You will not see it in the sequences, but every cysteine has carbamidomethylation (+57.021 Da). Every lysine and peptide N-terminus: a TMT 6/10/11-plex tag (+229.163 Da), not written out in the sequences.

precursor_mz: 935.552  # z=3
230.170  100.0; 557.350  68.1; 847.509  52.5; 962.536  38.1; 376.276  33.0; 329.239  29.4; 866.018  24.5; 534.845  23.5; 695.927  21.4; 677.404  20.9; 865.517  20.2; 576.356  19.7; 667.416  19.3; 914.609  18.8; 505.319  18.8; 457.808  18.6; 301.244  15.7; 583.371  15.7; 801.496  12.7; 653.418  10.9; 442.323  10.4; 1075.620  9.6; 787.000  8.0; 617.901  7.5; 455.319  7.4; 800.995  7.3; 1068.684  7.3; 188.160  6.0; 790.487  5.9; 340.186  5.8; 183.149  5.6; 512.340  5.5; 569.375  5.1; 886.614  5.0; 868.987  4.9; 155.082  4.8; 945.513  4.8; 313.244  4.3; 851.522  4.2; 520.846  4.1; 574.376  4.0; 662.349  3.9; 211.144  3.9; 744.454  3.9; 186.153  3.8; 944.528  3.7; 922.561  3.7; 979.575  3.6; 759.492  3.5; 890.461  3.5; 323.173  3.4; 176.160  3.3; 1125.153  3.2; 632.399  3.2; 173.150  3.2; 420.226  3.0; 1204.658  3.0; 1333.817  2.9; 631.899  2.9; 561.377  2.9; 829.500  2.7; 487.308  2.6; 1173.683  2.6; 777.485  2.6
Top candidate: VLDKPGPPAGPLEIN[+0.9840]GLTAEK
Confidence: 0.99
Mods: deamidation on N15
Theoretical neutral mass: 2803.6304 Da
Explained intensity: 89%
Protein: Titin (Ttn, A2ASS6)
Taxon: Mus musculus
Stretches of unproven order: P5-G6
Fragment annotation:
ion	m/z
y1 +K	376.276
y2 +E	505.319
y3 +A	576.356
y4 +T	677.404
y5 +L	790.487
y6 +G	847.509
y7 +N[+0.9840]	962.536
y8 +I	1075.620
y9 +E	1204.658
y15++	868.987
b1 +V	329.239
b2 +L	442.323
b3 +D	557.350
b4 +K	914.609
b4++	457.808
b6 +PG	1068.684
b6++	534.845
b7++ +P	583.371
b8++ +P	631.899
b9 +A	1333.817
b9++	667.416
b10++ +G	695.927
b11++ +P	744.454
b12++ +L	800.995
b13++ +E	865.517
b15++ +IN[+0.9840]	979.575
y2-H2O	487.308
y6-H2O	829.500
y7-H2O	944.528
y7-NH3	945.513
a1	301.244
a4	886.614
internal-PG	155.082
internal-PL-CO	183.149
internal-PL	211.144
internal-GPPA	323.173
internal-PLE	340.186
internal-PGPPA	420.226
internal-KP	455.319
internal-KPG	512.340
tag ion	230.170
b8++ 13C	632.399
b12++ 13C	801.496
b13++ 13C	866.018

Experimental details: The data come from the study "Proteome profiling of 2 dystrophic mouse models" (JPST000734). The sample was taken from Mus musculus. Sample details: strain: C57BL/6 background; material: tibialis anterior muscle; health: mixed: healthy and Duchenne muscular dystrophy models; time: 16 weeks of age; multiplexed genotypes: wild type, mdx, mdx52 (3 mice each); fraction: IEF fraction 35. Proteolysis: trypsin. Note that the data were acquired on Q Exactive with HCD fragmentation.